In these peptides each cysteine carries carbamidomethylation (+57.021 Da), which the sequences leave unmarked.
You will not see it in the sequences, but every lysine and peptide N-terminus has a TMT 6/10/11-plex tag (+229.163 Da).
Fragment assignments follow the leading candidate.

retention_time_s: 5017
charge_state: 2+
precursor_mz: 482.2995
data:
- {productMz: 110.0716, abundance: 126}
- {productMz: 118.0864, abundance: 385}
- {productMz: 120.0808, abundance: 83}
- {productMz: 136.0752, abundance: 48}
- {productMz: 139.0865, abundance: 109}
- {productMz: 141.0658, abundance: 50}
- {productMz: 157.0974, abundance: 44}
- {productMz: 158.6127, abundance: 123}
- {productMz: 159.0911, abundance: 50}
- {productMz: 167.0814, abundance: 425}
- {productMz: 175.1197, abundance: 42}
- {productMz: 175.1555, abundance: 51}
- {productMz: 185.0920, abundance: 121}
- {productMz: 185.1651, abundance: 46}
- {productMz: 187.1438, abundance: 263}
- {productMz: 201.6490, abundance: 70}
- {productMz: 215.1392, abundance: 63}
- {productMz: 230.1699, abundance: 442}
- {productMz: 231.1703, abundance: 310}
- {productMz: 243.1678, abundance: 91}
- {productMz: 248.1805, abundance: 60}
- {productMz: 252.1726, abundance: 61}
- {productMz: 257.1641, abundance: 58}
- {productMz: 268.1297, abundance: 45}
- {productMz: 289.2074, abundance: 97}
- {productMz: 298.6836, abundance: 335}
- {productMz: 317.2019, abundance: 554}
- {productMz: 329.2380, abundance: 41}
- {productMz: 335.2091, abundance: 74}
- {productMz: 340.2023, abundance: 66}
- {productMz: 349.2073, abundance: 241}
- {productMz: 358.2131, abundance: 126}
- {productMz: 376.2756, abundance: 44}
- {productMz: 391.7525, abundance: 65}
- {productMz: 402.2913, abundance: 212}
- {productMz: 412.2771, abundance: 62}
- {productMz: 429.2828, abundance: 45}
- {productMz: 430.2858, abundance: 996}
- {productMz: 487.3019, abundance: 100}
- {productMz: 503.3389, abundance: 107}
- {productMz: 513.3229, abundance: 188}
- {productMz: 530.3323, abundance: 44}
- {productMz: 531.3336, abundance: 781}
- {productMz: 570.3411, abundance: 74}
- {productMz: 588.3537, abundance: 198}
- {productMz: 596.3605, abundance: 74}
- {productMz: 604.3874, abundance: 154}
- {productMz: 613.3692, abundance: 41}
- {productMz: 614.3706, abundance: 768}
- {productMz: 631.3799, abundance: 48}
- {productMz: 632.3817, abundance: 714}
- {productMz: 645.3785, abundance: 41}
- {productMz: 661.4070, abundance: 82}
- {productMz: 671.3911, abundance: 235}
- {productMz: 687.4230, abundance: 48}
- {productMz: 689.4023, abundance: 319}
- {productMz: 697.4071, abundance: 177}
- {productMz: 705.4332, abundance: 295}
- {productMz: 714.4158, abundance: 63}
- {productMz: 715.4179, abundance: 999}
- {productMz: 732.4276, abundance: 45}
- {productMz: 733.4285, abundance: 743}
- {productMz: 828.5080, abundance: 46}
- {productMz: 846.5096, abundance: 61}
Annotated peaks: 118.0864 (y1 +V), 231.1703 (y2 +L), 317.2019 (b1 +S), 430.2858 (b2 +L), 531.3336 (b3 +T), 632.3817 (b4 +T), 733.4285 (b5 +T), 846.5096 (b6 +L), 412.2771 (b2-H2O), 513.3229 (b3-H2O), 614.3706 (b4-H2O), 715.4179 (b5-H2O), 828.5080 (b6-H2O), 289.2074 (a1), 402.2913 (a2), 503.3389 (a3), 604.3874 (a4), 705.4332 (a5), 187.1438 (int(LT-CO)), 215.1392 (int(LT)), 230.1699 (tag ion)
Match: SLTTTLV
Certainty: 0.99
Calculated monoisotopic mass: 962.5851 Da; Matched intensity: 66%; Order not shown by the fragments: none

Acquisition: The biological material was derived from Bos taurus. Recorded for this sample: material: serum. Digested with trypsin. Acquisition instrument: Q Exactive.